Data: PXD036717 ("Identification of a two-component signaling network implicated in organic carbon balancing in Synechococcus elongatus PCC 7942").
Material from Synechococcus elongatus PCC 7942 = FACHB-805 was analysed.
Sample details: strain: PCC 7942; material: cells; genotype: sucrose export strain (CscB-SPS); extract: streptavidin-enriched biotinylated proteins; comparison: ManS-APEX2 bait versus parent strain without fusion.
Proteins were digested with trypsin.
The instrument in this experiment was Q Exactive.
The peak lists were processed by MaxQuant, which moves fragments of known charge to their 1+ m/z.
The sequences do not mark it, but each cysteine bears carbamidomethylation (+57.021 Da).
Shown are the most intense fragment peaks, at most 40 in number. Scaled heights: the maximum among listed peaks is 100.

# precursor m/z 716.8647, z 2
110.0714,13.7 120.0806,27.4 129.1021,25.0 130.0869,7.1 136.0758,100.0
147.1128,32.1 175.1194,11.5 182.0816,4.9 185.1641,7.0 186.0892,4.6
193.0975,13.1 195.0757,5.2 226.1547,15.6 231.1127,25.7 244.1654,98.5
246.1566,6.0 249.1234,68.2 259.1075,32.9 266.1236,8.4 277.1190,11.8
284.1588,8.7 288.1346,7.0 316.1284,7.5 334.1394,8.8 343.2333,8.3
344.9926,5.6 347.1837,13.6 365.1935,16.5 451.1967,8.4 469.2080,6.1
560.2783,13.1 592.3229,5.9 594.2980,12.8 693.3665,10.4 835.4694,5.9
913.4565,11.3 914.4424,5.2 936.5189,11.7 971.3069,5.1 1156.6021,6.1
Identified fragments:
m/z 147.1128: y1 +K
m/z 244.1654: y2 +P
m/z 343.2333: y3 +V
m/z 835.4694: y7
m/z 936.5189: y8 +T
m/z 1156.6021: y10 +GY
m/z 277.1190: b2 +EF
m/z 334.1394: b3 +G
m/z 129.1021: y1-H2O
m/z 130.0869: y1-NH3
m/z 226.1547: y2-H2O
m/z 259.1075: b2-H2O
m/z 316.1284: b3-H2O
m/z 249.1234: a2
m/z 266.1236: int HQ
m/z 365.1935: int NIH
m/z 469.2080: int FGYT
m/z 110.0714: imm. H
m/z 120.0806: imm. F
m/z 136.0758: imm. Y
Match: EFGYTNIHQVPK (very high, 99%)
Formula: C66H97N17O19
Error: +0.1 ppm
Explained intensity: 73%
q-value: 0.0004
Precursor neutral mass: 1431.715 Da